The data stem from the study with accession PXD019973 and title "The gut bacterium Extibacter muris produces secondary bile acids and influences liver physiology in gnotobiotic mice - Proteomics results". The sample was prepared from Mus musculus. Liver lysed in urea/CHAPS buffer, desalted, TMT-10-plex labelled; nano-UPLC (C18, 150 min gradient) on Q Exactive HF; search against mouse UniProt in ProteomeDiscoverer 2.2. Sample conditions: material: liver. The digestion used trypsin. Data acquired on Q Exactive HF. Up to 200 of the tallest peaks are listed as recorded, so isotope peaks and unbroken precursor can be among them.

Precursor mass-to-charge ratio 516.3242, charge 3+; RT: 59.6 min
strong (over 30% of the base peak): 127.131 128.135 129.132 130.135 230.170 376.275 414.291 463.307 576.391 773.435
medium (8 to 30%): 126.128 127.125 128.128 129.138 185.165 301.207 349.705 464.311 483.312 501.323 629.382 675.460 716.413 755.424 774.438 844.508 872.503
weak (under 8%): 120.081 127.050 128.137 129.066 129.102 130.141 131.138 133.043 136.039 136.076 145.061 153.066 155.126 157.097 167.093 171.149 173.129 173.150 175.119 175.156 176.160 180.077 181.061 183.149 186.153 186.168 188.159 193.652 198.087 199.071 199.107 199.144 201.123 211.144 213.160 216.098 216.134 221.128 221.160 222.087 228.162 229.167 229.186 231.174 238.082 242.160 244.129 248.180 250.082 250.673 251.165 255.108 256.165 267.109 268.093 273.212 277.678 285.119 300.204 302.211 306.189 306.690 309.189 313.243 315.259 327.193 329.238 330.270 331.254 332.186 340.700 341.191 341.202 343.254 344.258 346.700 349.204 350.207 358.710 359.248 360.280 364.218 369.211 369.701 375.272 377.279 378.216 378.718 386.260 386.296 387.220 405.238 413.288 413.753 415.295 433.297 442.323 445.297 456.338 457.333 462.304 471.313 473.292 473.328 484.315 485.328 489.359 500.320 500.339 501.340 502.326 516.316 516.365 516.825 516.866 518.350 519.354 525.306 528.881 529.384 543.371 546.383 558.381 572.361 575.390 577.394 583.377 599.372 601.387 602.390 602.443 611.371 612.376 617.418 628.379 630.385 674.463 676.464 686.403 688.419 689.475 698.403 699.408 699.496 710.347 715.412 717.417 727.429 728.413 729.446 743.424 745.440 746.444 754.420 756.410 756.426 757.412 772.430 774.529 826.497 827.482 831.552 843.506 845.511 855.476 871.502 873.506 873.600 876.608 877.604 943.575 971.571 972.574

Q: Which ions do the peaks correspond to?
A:
376.275: y1 +K(tmt)
463.307: y2 +S
576.391: y3 +I
675.460: y4 +V
774.529: y5 +V
831.552: y6 +G
301.207: b1 +(tmt)-A
414.291: b2 +I
501.323: b3 +S
629.382: b4 +Q
716.413: b5 +S
773.435: b6 +G
872.503: b7 +V
971.571: b8 +V
359.248: y1-NH3
445.297: y2-H2O
558.381: y3-H2O
483.312: b3-H2O
611.371: b4-H2O
698.403: b5-H2O
755.424: b6-H2O
756.410: b6-NH3
855.476: b7-NH3
273.212: a1
386.296: a2
473.328: a3
601.387: a4
688.419: a5
745.440: a6
844.508: a7
943.575: a8
127.050: internal SG-H2O
129.102: internal GV-CO
145.061: internal SG
157.097: internal GV
171.149: internal VV-CO
173.129: internal IS-CO
185.165: internal VI-CO
198.087: internal SQ-H2O
199.144: internal VV
201.123: internal IS
213.160: internal VI
216.098: internal SQ
244.129: internal SGV
256.165: internal GVV
230.170: tag ion
126.128: reporter ion
127.125: reporter ion
127.131: reporter ion
128.128: reporter ion
128.135: reporter ion
128.137: reporter ion
129.132: reporter ion
129.138: reporter ion
130.135: reporter ion
130.141: reporter ion
131.138: reporter ion
186.168: internal VI-CO isotope
231.174: tag ion isotope
302.211: b1 isotope
377.279: y1 isotope
415.295: b2 isotope
464.311: y2 isotope
484.315: b3-H2O isotope
502.326: b3 isotope
577.394: y3 isotope
602.390: a4 isotope
612.376: b4-H2O isotope
630.385: b4 isotope
676.464: y4 isotope
699.408: b5-H2O isotope
717.417: b5 isotope
746.444: a6 isotope
756.426: b6-H2O isotope
757.412: b6-NH3 isotope
774.438: b6 isotope
845.511: a7 isotope
873.506: b7 isotope
972.574: b8 isotope

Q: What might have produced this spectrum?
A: (tmt)-AISQSGVVISK(tmt)
ID confidence: 99%

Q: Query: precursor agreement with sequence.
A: The theoretical value, m/z 516.3238, yields a relative error of +0.8 ppm.

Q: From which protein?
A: Carboxylesterase 3A (Ces3a, Q63880), residues 254 to 264.

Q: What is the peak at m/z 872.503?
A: Peak at m/z 872.503, assigned b7: the first 7 residues (AISQSGV), charge 1+.

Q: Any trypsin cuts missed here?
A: No.